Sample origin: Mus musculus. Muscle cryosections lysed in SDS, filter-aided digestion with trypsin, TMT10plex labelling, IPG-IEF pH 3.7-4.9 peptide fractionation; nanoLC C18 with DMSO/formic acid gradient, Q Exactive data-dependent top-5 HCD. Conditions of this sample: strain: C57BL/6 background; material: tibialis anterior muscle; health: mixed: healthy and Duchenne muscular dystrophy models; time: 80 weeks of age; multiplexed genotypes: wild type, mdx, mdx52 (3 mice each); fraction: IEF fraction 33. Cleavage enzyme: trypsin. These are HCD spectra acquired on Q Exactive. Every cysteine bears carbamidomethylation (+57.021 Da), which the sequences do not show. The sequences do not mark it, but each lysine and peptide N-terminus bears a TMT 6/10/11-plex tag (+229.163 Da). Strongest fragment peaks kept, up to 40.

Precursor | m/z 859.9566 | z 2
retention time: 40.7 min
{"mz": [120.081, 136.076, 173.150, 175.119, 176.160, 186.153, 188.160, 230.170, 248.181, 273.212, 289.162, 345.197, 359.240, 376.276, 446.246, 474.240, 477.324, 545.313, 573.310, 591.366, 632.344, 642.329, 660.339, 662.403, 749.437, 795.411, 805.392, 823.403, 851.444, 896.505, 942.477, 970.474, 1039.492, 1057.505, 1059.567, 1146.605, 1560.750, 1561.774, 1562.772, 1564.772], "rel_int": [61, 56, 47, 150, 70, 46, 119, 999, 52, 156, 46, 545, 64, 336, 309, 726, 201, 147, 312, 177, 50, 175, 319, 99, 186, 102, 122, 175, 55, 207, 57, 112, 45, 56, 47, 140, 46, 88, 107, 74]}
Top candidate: DEVSYFSANTK
Match probability: 99%
Modifications: only the fixed ones; Chemical formula: C71[13C]8H121N15[15N]2O25; Calculated monoisotopic mass: 1717.8929 Da; Error: +3.4 ppm; Matched intensity: 85%; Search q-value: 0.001; Protein match: Inactive phospholipase C-like protein 1 (Plcl1, Q3USB7); Taxon: Mus musculus; Observed mass: 1717.899 Da; Residues the ladder does not order: none
Fragment ions: 120.081 F immonium; 136.076 Y immonium; 230.170 tag ion; 345.197 b1; 376.276 y1; 446.246 a2; 474.240 b2; 477.324 y2; 545.313 a3; 573.310 b3; 591.366 y3; 632.344 a4; 642.329 b4-H2O; 660.339 b4; 662.403 y4; 749.437 y5; 795.411 a5; 805.392 b5-H2O; 823.403 b5; 851.444 parent-NH3++; 896.505 y6; 942.477 a6; 970.474 b6; 1039.492 b7-H2O; 1057.505 b7; 1059.567 y7; 1146.605 y8